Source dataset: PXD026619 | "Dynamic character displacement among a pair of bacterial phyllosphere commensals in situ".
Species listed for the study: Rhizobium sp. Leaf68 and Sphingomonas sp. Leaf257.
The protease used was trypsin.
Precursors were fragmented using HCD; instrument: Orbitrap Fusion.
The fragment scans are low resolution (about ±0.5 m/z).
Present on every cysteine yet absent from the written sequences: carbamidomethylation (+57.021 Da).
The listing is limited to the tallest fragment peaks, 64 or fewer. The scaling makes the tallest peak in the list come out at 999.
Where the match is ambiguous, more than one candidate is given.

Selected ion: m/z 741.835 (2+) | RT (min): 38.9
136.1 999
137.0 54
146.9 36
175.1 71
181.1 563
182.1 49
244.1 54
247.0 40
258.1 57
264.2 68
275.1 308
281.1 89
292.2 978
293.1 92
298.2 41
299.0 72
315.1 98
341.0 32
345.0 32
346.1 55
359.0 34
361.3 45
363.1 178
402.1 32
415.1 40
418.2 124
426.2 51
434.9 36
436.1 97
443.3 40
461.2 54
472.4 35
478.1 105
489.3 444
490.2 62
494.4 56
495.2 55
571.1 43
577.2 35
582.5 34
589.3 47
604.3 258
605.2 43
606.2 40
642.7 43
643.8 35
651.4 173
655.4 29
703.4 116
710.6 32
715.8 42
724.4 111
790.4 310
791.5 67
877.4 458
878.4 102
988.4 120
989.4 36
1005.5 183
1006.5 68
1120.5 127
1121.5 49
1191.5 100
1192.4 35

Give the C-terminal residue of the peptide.
R, that is, arginine.

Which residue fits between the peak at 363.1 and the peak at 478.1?
The separation is 115.0, consistent with aspartate (D) at residue mass 115.0.

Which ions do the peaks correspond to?
| m/z | ion |
|---|---|
| 175.1 | y_1 |
| 361.3 | y_2 |
| 418.2 | y_3 |
| 489.3 | y_4 |
| 604.3 | y_5 |
| 703.4 | y_6 |
| 790.4 | y_7 |
| 877.4 | y_8 |
| 1005.5 | y_9 |
| 1120.5 | y_10 |
| 1191.5 | y_11 |
| 292.2 | b_2 |
| 363.1 | b_3 |
| 478.1 | b_4 |
| 988.4 | y_9-17 |
| 651.4 | y_12-18^2 |
| 275.1 | b_2-17 |
| 346.1 | b_3-17 |
| 461.2 | b_4-17 |
| 589.3 | b_5-17 |
| 264.2 | a_2 |
| 490.2 | y_4 M+1 |
| 605.2 | y_5 M+1 |
| 791.5 | y_7 M+1 |
| 878.4 | y_8 M+1 |
| 989.4 | y_9-17 M+1 |
| 1006.5 | y_9 M+1 |
| 1121.5 | y_10 M+1 |
| 1192.4 | y_11 M+1 |

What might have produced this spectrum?
YQADQSSVDAGWR
Certainty: firm, 99%

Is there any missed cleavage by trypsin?
Missed cleavages: none.